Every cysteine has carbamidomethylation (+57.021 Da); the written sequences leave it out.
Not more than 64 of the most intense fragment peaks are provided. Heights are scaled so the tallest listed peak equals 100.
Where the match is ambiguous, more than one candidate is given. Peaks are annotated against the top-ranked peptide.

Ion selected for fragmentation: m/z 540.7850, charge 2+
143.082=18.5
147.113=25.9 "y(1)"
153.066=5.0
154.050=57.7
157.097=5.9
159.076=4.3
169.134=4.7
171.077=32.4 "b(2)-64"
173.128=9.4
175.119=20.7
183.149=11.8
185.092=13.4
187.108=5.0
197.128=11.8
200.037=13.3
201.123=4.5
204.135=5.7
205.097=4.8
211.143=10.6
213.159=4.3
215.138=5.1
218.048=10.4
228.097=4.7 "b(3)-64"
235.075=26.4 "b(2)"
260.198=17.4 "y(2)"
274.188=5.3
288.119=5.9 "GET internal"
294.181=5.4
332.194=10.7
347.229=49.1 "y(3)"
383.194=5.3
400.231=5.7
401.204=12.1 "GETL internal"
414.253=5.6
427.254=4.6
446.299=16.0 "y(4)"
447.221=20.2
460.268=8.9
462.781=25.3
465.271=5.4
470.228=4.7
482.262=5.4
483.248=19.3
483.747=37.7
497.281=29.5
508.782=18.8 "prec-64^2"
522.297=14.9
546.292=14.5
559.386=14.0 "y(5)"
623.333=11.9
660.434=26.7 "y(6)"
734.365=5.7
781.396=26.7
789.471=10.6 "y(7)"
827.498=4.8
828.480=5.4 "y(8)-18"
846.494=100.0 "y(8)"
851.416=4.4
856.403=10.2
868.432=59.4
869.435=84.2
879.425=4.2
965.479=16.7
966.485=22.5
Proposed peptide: SM[Oxidation]GETLVSLK (confidence 99%)
PTMs: oxidation on M2
Chemical formula: C45H81N11O17S
Calculated monoisotopic mass: 1079.5533 Da
Mass error: +2.0 ppm
Explained intensity: 34%
Bond coverage: 8 of 9
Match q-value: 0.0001
Order taken from the database: S1-M2

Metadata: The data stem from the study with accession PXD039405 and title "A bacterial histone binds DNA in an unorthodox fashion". Digestion was done with trypsin. For these spectra the fragmentation method was HCD.